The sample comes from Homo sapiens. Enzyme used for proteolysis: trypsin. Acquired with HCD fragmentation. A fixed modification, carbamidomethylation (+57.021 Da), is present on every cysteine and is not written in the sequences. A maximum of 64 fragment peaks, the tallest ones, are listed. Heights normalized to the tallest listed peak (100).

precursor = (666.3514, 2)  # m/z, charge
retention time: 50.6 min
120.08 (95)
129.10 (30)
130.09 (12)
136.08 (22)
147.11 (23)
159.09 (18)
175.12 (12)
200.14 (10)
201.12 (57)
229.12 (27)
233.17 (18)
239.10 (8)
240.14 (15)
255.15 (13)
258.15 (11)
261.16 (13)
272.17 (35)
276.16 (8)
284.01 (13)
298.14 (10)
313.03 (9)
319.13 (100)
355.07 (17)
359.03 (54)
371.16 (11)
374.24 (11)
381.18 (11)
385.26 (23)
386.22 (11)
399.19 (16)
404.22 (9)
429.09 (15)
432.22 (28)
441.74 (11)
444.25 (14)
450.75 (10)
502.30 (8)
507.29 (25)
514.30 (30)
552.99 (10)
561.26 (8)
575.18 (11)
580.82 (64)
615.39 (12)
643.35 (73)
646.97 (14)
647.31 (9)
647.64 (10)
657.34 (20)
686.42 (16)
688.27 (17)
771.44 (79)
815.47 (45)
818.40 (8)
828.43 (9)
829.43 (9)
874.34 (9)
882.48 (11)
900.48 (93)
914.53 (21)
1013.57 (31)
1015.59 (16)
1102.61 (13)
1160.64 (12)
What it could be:
  [+42.0106]-EFLEKEELPR	confident
Modifications: acetylation on the N-terminus | Theoretical neutral mass: 1330.6769 Da | Error: +8.5 ppm | Cleavages seen: 9 of 9 | Protein match: Sorting nexin-1 (SNX1, Q13596) | Position in protein: 263-272 | Protein's organism: Homo sapiens | Precursor neutral mass: 1330.688 Da
Assignments: immonium F (120.08); y1 (175.12); internal FL-CO (233.17); internal EK-H2O (240.14); y2-NH3 (255.15); internal EK (258.15); internal FL (261.16); y2 (272.17); b2 (319.13); y3 (385.26); y6(2+) (386.22); a3 (404.22); b3 (432.22); y7-H2O(2+) (441.74); y7(2+) (450.75); y8(2+) (507.29); y4 (514.30); b4 (561.26); y9(2+) (580.82); y5 (643.35); precursor-H2O(2+) (657.34); y6 (771.44); b6 (818.40); y7-H2O (882.48); y7 (900.48); y8 (1013.57); y9 (1160.64)